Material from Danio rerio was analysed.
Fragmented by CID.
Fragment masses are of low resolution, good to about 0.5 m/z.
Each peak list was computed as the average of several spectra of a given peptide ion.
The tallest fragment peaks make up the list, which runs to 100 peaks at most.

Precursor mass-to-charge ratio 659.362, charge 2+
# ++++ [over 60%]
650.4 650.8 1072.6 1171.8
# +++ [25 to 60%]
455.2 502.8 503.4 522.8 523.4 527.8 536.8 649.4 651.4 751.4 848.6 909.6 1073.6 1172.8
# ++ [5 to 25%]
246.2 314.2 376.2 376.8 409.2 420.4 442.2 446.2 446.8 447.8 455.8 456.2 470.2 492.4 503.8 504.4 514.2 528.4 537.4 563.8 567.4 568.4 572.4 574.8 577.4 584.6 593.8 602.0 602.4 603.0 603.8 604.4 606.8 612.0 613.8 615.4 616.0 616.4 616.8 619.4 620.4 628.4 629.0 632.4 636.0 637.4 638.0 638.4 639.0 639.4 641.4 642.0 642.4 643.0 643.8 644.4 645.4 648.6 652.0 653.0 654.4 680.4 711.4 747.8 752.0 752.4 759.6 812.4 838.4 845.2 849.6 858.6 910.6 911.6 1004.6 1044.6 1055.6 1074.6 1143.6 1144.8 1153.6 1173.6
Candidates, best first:
1. PTDRPLASAYVK (prob. 99%)
Mods: none
Formula: C59H96N16O18
Share of listed intensity explained: 36%
Order taken from the database: P1-D3, P5-L6, A7-S8
Annotated peaks: [(246.2, "y2"), (409.2, "y3"), (638.4, "y6"), (848.6, "y8"), (1004.6, "y9"), (502.8, "y9++"), (314.2, "b3"), (470.2, "b4"), (680.4, "b6"), (838.4, "b8"), (909.6, "b9"), (1072.6, "b10"), (536.8, "b10++"), (1171.8, "b11"), (1055.6, "b10-NH3"), (1153.6, "b11-H2O"), (442.2, "a4"), (567.4, "y5 or b5"), (751.4, "y7 or b7"), (650.4, "parent-H2O++"), (910.6, "b9 iso1"), (1073.6, "b10 iso1"), (1172.8, "b11 iso1")]